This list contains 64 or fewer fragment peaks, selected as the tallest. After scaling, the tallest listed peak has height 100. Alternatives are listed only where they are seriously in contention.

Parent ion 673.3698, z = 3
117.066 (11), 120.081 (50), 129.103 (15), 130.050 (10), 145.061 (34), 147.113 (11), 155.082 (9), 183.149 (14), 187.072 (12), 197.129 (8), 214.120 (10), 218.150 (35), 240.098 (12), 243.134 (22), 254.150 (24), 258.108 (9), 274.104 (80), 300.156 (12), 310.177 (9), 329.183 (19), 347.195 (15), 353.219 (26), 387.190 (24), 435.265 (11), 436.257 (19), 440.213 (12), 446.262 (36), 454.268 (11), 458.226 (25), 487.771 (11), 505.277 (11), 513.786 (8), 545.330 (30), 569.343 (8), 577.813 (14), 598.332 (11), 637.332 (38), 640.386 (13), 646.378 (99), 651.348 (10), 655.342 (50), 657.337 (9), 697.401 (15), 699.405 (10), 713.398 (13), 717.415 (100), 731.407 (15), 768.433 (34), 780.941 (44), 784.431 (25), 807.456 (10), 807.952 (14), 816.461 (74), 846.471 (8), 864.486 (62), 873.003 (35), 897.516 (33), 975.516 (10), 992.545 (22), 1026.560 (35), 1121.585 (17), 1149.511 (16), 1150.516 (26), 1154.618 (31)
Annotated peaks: {"147.11": "y1 +K", "218.15": "y2 +A", "347.20": "y3 +E", "446.26": "y4 +V", "545.33": "y5 +V", "646.38": "y6 +T", "717.42": "y7 +A", "864.49": "y8 +F", "992.55": "y9 +Q", "1121.59": "y10 +E", "731.41": "y13 2+ +RAL", "780.94": "y14 2+ +V", "816.46": "y15 2+ +A", "873.00": "y16 2+ +L", "145.06": "b2 +SG", "274.10": "b3 +E", "387.19": "b4 +L", "458.23": "b5 +A", "713.40": "b7 +VR", "784.43": "b8 +A", "897.52": "b9 +L", "1026.56": "b10 +E", "513.79": "b10 2+", "1154.62": "b11 +Q", "577.81": "b11 2+", "651.35": "b12 2+ +F", "129.10": "y1-H2O", "329.18": "y3-H2O", "699.41": "y7-H2O", "846.47": "y8-H2O", "975.52": "y9-NH3", "487.77": "y9-H2O 2+", "807.46": "y15-H2O 2+", "807.95": "y15-NH3 2+", "440.21": "b5-H2O", "117.07": "a2", "187.07": "internal GE", "240.10": "internal EQ-H2O", "243.13": "internal EL", "258.11": "internal EQ", "300.16": "internal GEL", "120.08": "immonium F"}
Candidate: SGELAVRALEQFATVVEAK
Estimated probability: 99%
Modifications: none; Chemical formula: C89H148N24O29; Calculated mass: 2017.0844 Da; Bond coverage: 17 of 18; Organism: Homo sapiens; Order not shown by the fragments: S1-G2

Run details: Taxonomy: Homo sapiens. The sample was digested using trypsin. The technique used to fragment the peptides was HCD.